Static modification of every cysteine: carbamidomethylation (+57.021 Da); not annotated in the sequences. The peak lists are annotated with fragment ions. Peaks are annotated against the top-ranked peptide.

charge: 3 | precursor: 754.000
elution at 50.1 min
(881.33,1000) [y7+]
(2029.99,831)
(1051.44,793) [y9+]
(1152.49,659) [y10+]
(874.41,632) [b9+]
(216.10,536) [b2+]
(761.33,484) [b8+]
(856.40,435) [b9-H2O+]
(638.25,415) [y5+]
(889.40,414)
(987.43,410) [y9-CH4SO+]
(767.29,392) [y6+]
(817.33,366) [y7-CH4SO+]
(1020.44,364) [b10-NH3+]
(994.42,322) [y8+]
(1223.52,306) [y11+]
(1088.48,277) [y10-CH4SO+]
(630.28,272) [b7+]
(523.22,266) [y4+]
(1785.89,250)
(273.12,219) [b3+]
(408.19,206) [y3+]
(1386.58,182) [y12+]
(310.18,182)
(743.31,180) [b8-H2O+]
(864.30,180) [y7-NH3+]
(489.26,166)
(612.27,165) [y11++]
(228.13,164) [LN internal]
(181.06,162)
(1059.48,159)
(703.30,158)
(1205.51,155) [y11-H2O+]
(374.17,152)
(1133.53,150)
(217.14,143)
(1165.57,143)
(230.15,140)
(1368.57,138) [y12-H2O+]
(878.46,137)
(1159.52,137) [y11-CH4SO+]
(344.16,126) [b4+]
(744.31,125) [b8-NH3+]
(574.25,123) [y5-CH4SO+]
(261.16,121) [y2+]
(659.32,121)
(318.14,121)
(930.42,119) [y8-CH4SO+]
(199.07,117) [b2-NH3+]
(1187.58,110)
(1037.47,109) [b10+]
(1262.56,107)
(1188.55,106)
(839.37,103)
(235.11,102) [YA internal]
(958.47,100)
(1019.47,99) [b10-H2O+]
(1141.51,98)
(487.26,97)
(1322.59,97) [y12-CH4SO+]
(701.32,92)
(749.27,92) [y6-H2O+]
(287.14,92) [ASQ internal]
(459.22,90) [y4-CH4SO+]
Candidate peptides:
1. SQGASQAMLYATGLNEDDM[Oxidation]NK [99%]
Modified residues: oxidation on M19 | Calculated monoisotopic mass: 2258.9784 Da | Explained intensity: 72% | Observed mass: 2258.978 Da | Residues the ladder does not order: S1-Q2, S5-A7, N20-K21

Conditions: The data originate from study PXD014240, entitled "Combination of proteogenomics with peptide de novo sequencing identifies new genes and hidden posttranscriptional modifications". In terms of species, the sample is from Sordaria macrospora. The sample: strain: R19027 (wild type); genotype: wild type; genome: PRJNA391581; material: mycelium; time: 7 days; medium: BMM liquid medium; method: trypsin digestion, pH 8. Proteins were proteolysed with trypsin.